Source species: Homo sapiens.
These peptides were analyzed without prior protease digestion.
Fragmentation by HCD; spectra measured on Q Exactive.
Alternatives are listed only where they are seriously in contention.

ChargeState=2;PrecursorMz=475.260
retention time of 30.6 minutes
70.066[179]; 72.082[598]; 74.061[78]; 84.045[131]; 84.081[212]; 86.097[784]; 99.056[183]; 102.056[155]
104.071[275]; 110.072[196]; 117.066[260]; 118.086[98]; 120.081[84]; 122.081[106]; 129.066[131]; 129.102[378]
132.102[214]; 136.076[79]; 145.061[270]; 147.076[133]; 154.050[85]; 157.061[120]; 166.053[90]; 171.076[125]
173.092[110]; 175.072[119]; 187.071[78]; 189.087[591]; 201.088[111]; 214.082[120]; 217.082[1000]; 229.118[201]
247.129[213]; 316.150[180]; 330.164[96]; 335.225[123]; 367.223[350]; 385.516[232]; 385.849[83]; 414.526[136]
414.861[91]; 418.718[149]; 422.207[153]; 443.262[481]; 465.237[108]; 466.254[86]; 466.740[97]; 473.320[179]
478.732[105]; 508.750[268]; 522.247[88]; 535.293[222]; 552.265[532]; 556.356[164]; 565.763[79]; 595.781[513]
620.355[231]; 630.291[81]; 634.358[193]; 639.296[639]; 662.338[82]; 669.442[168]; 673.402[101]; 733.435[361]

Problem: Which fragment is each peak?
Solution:
ion	m/z
y1	132.102
y4	473.320
y5	620.355
y6	733.435
y6²⁺	367.223
b2	217.082
b3	330.164
y5-CH4SO	556.356
y6-CH4SO	669.442
y6-CH4SO²⁺	335.225
a2	189.087
parent-CH4SO²⁺	443.262
parent-H2O²⁺	466.254
E-H2O immonium	84.045
K-NH3 immonium	84.081
L/I immonium	86.097
E immonium	102.056

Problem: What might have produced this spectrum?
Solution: SELM(ox)GRKL
ID confidence: very high